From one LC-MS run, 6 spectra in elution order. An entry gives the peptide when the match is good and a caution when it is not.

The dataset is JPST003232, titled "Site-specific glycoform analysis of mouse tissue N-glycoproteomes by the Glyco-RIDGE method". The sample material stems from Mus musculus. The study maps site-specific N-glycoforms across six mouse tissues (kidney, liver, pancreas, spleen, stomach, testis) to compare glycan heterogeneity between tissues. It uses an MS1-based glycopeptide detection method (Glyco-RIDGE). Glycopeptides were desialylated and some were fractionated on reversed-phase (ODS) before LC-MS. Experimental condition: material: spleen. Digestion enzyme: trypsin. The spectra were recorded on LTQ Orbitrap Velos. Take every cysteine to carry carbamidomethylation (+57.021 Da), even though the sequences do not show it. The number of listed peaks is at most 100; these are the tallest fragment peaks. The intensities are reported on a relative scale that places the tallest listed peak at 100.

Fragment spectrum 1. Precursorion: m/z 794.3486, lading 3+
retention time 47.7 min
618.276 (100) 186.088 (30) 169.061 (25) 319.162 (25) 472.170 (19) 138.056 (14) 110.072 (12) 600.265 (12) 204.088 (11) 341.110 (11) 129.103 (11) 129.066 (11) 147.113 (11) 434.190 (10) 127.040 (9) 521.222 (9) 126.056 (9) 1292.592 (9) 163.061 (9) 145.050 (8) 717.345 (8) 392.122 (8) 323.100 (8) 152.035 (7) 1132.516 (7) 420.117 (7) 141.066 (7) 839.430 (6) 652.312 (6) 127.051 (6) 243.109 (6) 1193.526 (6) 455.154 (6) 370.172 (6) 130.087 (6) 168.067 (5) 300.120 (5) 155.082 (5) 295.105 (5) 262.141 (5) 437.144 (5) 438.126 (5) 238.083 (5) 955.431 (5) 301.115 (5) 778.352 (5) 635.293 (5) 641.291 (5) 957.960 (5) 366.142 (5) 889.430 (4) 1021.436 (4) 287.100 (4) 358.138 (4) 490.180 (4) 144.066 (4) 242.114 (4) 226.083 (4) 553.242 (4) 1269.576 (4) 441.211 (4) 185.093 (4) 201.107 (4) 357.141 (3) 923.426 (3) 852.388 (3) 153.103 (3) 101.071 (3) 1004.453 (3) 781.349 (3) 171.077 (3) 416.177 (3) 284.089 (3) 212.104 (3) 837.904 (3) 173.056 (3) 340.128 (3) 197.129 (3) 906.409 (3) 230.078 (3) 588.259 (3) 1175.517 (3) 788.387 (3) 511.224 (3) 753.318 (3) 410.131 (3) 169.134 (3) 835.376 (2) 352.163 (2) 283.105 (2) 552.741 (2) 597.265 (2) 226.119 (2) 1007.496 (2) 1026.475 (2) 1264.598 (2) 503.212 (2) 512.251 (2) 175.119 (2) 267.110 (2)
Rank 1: GQGDNPGSQAAEHGADTAVPSDGDK, 99%
Peak identities: y1 = 147.113, y2 = 262.141, y3 = 319.162, y4 = 434.190, y5 = 521.222, y6 = 618.276, y7 = 717.345, y8 = 788.387, y9 = 889.430, y10 = 1004.453, y12 = 1132.516, y13 = 1269.576, y13++ = 635.293, y20++ = 955.431, b2 = 186.088, b3 = 243.109, b4 = 358.138, y1-H2O = 129.103, y1-NH3 = 130.087, y4-H2O = 416.177, y5-H2O = 503.212, y6-H2O = 600.265, b2-NH3 = 169.061, b3-NH3 = 226.083, b4-H2O = 340.128, b4-NH3 = 341.110, b5-NH3 = 455.154, internal GA = 129.066, internal PG = 155.082, internal VP-CO = 169.134, internal GD = 173.056, internal PS = 185.093, internal VP = 197.129, internal NP = 212.104, internal DN = 230.078, internal PGS = 242.114, internal EH = 267.110, internal GDN = 287.100, internal PSD = 300.120, internal QGD = 301.115, internal PSDG = 357.141, internal PGSQ = 370.172, internal PGSQA = 441.211, internal PSDGD = 472.170, internal PGSQAA = 512.251, imm(Q) = 101.071, imm(H) = 110.072

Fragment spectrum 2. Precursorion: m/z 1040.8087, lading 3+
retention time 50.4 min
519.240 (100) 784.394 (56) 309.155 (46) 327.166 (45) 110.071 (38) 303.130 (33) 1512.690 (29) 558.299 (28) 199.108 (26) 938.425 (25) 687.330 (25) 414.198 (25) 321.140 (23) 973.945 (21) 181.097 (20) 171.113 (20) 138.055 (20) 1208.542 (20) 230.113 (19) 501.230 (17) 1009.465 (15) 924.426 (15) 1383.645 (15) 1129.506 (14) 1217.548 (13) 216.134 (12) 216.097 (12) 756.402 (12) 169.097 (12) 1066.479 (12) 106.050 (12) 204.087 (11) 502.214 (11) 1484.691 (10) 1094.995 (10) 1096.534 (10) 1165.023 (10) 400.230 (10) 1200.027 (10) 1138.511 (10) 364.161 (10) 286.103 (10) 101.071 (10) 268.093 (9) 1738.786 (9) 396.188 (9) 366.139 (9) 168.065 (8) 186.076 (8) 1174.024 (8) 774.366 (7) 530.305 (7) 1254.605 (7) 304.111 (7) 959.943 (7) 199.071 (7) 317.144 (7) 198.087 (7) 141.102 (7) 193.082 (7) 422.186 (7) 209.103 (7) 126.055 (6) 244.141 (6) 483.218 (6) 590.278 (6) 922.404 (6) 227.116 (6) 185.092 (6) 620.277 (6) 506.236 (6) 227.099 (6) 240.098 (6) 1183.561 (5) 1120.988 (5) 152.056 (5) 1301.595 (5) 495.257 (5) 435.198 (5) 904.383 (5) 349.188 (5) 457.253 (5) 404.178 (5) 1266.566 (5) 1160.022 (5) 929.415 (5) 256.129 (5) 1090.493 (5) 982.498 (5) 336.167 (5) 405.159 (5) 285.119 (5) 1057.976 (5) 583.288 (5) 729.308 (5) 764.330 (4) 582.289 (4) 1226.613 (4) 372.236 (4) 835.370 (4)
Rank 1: SRGVGTPEPTNSAEEPEHAANGSASPAPTQSS, 99%
Peak identities: y1 = 106.050, y2 = 193.082, y3 = 321.140, y4 = 422.186, y5 = 519.240, y6 = 590.278, y7 = 687.330, y8 = 774.366, b2 = 244.141, b4 = 400.230, b5 = 457.253, b6 = 558.299, b8 = 784.394, b10 = 982.498, b11 = 1096.534, b12 = 1183.561, b13 = 1254.605, b14 = 1383.645, b15 = 1512.690, b17 = 1738.786, b18++ = 938.425, b19++ = 973.945, b20++ = 1009.465, b21++ = 1066.479, b22++ = 1094.995, b23++ = 1138.511, b24++ = 1174.024, b25++ = 1217.548, b27++ = 1301.595, y3-H2O = 303.130, y3-NH3 = 304.111, y4-H2O = 404.178, y4-NH3 = 405.159, y5-H2O = 501.230, y5-NH3 = 502.214, b2-NH3 = 227.116, b12-H2O++ = 583.288, b18-H2O++ = 929.415, b21-NH3++ = 1057.976, b23-H2O++ = 1129.506, b24-H2O++ = 1165.023, b25-H2O++ = 1208.542, a4 = 372.236, a6 = 530.305, a8 = 756.402, a13 = 1226.613, a15 = 1484.691, internal PA-CO = 141.102, internal PA = 169.097, internal TP-CO = 171.113, internal TP-H2O = 181.097, internal SP = 185.092, internal TN-H2O = 198.087, internal TP = 199.108, internal HA = 209.103, internal TN = 216.097, internal TQ = 230.113, internal GTP = 256.129, internal PTQ-H2O = 309.155, internal TQS = 317.144, internal PTQ = 327.166, internal PEH = 364.161, internal PTQS = 414.198, internal PEHA = 435.198, internal PAPTQ = 495.257, internal PEHAA = 506.236, internal PAPTQS = 582.289, internal PEHAAN = 620.277, imm(Q) = 101.071, imm(H) = 110.071

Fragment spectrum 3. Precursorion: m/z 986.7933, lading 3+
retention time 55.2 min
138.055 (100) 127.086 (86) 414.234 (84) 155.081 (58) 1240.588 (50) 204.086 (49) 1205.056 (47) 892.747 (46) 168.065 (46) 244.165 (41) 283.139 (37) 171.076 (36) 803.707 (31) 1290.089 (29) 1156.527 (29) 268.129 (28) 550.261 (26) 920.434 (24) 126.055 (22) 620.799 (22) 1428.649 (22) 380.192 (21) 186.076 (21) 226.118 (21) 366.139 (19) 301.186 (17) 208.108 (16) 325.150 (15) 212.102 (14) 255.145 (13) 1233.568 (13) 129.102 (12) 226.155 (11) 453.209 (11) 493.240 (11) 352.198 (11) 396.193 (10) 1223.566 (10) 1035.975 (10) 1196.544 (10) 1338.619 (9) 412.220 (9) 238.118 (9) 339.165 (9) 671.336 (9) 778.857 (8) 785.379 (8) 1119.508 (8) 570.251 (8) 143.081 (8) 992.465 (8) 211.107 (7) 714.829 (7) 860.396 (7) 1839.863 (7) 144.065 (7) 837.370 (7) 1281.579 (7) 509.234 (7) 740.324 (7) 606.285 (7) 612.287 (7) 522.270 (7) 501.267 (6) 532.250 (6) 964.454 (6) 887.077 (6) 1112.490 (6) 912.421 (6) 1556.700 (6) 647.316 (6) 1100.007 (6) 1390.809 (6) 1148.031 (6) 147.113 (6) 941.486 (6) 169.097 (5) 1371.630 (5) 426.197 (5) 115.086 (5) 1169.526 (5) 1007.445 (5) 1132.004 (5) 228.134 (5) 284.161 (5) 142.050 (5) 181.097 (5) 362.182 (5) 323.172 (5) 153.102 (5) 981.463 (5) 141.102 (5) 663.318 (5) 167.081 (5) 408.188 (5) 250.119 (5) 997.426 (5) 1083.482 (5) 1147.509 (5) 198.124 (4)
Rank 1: GPAGPP(ox)GPP(ox)GASGSP(ox)GLQGMP(ox)GERGGP(ox)GSP(ox)GPK, 75%
Peak identities: y1 = 147.113, y2 = 244.165, y3 = 301.186, y4 = 414.234, y5 = 501.267, y7 = 671.336, y9 = 785.379, y10 = 941.486, y13 = 1240.588, y13++ = 620.799, y14 = 1371.630, y15 = 1428.649, y15++ = 714.829, y16 = 1556.700, y16++ = 778.857, y19 = 1839.863, y19++ = 920.434, y21++ = 992.465, y22++ = 1035.975, y24++ = 1100.007, y25++ = 1156.527, y26++ = 1205.056, y27++ = 1233.568, y28++ = 1290.089, y29++ = 1338.619, b2 = 155.081, b3 = 226.118, b4 = 283.139, b5 = 380.192, b6 = 493.240, b7 = 550.261, b8 = 647.316, b14 = 1119.508, y1-H2O = 129.102, y2-H2O = 226.155, y3-NH3 = 284.161, y13-NH3 = 1223.566, y13-NH3++ = 612.287, y26-NH3++ = 1196.544, y28-NH3++ = 1281.579, b3-H2O = 208.108, b5-H2O = 362.182, b7-H2O = 532.250, a2 = 127.086, a3 = 198.124, a4 = 255.145, a5 = 352.198, a7 = 522.270, internal PA-CO = 141.102, internal P(ox)G-CO = 143.081, internal PA = 169.097, internal P(ox)G = 171.076, internal PP(ox) = 211.107, internal GPP(ox) = 268.129, internal PAGP = 323.172, internal GPP(ox)G = 325.150, internal AGPP(ox) = 339.165, internal P(ox)GLQ = 412.220, internal PP(ox)GAS = 426.197, internal P(ox)GPP(ox)GA = 509.234

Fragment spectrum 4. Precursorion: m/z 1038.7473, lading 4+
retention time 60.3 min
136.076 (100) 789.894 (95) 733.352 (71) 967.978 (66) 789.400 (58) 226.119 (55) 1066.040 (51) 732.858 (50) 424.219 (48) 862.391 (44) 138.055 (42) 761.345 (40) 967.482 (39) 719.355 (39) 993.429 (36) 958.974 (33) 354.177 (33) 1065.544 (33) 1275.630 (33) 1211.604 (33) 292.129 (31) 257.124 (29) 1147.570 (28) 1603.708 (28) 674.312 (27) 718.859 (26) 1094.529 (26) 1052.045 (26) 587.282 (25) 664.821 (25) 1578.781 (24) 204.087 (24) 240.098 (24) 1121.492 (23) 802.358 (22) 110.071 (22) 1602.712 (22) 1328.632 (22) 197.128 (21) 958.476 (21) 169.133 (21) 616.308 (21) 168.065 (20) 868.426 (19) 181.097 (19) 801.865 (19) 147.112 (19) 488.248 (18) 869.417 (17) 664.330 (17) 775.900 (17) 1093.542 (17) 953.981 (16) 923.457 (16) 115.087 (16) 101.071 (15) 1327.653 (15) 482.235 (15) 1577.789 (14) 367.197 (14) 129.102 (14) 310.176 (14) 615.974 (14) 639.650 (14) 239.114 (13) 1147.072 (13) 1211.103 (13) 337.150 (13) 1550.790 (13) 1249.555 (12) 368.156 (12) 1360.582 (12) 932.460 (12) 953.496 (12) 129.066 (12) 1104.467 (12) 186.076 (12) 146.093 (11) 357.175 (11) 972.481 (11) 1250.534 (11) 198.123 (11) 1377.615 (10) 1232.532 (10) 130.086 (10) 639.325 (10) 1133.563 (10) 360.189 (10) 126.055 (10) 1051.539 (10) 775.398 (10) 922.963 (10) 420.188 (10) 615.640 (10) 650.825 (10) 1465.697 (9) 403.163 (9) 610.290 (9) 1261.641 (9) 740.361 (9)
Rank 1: RPTEQQQPQ(deam)PHHIPTSAPVYQQPQQQQMTSSYGGYK, 55% / RPTEQQQ(deam)PQPHHIPTSAPVYQQPQQQQMTSSYGGYK, 25%
Peak identities (best match): y1 = 147.112, y2 = 310.176, y3 = 367.197, y4 = 424.219, y5 = 587.282, y6 = 674.312, y7 = 761.345, y8 = 862.391, y9 = 993.429, y10 = 1121.492, y11 = 1249.555, y12 = 1377.615, y14 = 1602.712, y14++ = 801.865, b6 = 740.361, b7 = 868.426, b9 = 1094.529, b11 = 1328.632, b11++ = 664.821, b12 = 1465.697, b12++ = 733.352, b13 = 1578.781, b13++ = 789.894, b16++ = 932.460, b17++ = 967.978, b19++ = 1066.040, b20++ = 1147.570, b21++ = 1211.604, b22++ = 1275.630, y1-H2O = 129.102, y1-NH3 = 130.086, y10-NH3 = 1104.467, y11-NH3 = 1232.532, y12-NH3 = 1360.582, b16-H2O++ = 923.457, b17-H2O++ = 958.974, a13 = 1550.790, internal PV-CO = 169.133, internal PV = 197.128, internal QP-CO = 198.123, internal QP = 226.119, internal QQ = 257.124, internal YQ = 292.129, internal QQP = 354.177, internal PTSA = 357.175, internal YQQ = 420.188, internal QQQP = 482.235, internal PVYQ = 488.248, internal PQQQQ = 610.290, internal PVYQQ = 616.308, imm(Q) = 101.071, imm(H) = 110.071, imm(Y) = 136.076, y14 13C = 1603.708

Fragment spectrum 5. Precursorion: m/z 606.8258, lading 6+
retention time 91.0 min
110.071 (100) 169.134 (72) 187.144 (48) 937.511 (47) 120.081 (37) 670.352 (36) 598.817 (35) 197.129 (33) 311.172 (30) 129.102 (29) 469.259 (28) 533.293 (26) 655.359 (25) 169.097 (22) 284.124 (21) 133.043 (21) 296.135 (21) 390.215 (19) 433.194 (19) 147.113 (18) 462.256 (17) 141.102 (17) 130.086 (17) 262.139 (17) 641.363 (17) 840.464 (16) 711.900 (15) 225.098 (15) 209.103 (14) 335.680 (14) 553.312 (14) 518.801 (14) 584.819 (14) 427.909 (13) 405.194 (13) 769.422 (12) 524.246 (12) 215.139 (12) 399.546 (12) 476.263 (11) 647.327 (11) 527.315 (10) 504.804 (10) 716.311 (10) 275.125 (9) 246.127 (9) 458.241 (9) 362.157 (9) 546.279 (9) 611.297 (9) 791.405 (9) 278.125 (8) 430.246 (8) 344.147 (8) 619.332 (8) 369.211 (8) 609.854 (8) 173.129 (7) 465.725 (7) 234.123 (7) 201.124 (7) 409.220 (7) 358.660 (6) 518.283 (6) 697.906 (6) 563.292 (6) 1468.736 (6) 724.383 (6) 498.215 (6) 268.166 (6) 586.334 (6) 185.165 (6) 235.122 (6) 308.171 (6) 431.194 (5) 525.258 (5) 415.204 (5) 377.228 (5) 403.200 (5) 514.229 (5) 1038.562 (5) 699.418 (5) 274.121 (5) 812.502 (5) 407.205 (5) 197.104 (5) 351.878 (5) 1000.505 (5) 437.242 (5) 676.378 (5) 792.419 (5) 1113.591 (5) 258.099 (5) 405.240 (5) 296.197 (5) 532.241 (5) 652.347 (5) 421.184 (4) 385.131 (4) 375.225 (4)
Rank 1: PVNFKLLSHCLLVTLASHHPADFTPAVHASLDK, 99%
Peak identities: y1 = 147.113, y2 = 262.139, y3 = 375.225, y4 = 462.256, y5 = 533.293, y6 = 670.352, y6++ = 335.680, y7 = 769.422, y8 = 840.464, y9 = 937.511, y9++ = 469.259, y10 = 1038.562, y14 = 1468.736, b2 = 197.129, b3 = 311.172, b4 = 458.241, b5 = 586.334, b6 = 699.418, b7 = 812.502, b9++ = 518.801, b10++ = 598.817, b10+++ = 399.546, b11++ = 655.359, b11+++ = 437.242, b12++ = 711.900, y1-H2O = 129.102, y1-NH3 = 130.086, y6-H2O = 652.347, a2 = 169.134, a4 = 430.246, internal PA-CO = 141.102, internal PA = 169.097, internal LS-CO = 173.129, internal TL-CO = 187.144, internal SH-CO = 197.104, internal LS = 201.124, internal HA = 209.103, internal TL = 215.139, internal SH = 225.098, internal CL-CO = 246.127, internal PAV = 268.166, internal CL = 274.121, internal HH = 275.125, internal ASH-H2O = 278.125, internal PAD = 284.124, internal ASH = 296.135, internal AVH = 308.171, internal SHH-H2O = 344.147, internal SHH = 362.157, internal TPAV = 369.211, internal SHC = 385.131, internal NFK = 390.215, internal LASH = 409.220, internal HPAD = 421.184, internal PADF = 431.194, internal ASHH = 433.194, internal PAVHA = 476.263, internal LSHC = 498.215, internal PADFT = 532.241, internal PAVHAS = 563.292, imm(H) = 110.071, imm(F) = 120.081, imm(C(cam)) = 133.043

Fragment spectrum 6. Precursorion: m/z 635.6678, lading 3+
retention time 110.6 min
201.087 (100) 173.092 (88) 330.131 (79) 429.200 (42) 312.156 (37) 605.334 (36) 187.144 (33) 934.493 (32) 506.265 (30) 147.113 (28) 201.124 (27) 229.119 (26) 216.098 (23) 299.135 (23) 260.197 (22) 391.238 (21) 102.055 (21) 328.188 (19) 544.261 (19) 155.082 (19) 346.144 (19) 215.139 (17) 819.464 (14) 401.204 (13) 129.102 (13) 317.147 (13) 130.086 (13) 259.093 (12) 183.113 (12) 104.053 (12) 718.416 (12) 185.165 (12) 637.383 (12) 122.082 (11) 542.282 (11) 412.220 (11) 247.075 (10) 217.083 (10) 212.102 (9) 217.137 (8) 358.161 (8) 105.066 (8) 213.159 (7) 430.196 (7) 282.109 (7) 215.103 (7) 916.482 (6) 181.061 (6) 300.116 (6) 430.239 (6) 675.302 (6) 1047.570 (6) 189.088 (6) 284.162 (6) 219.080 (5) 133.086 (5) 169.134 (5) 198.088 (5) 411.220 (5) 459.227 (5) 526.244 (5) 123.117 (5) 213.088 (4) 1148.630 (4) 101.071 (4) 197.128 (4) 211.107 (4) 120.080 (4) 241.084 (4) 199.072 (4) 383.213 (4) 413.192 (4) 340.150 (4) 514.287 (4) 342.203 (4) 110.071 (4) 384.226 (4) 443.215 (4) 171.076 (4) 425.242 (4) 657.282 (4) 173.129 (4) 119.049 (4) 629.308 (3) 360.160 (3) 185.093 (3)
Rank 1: AEEVISQTIDTIVDMIK, 99%
Peak identities: y1 = 147.113, y2 = 260.197, y3 = 391.238, y4 = 506.265, y5 = 605.334, y6 = 718.416, y7 = 819.464, y8 = 934.493, y9 = 1047.570, y10 = 1148.630, b2 = 201.087, b3 = 330.131, b4 = 429.200, b5 = 542.282, b6 = 629.308, y1-H2O = 129.102, y1-NH3 = 130.086, y8-H2O = 916.482, a2 = 173.092, a4 = 401.204, a5 = 514.287, internal IS-CO = 173.129, internal IS-H2O = 183.113, internal VI-CO = 185.165, internal TI-CO = 187.144, internal DT-CO = 189.088, internal TI-H2O = 197.128, internal SQ-H2O = 198.088, internal DT-H2O = 199.072, internal IS = 201.124, internal EV-H2O = 211.107, internal VI = 213.159, internal VD = 215.103, internal TI = 215.139, internal SQ = 216.098, internal DT = 217.083, internal DM-CO = 219.080, internal EV = 229.119, internal EE-H2O = 241.084, internal DM = 247.075, internal EE = 259.093, internal SQT-H2O = 299.135, internal SQT = 317.147, internal IVD = 328.188, internal EEV-H2O = 340.150, internal EVI = 342.203, internal VDM = 346.144, internal EEV = 358.161, internal DMI = 360.160, internal IVDM = 459.227, imm(Q) = 101.071, imm(E) = 102.055, imm(M) = 104.053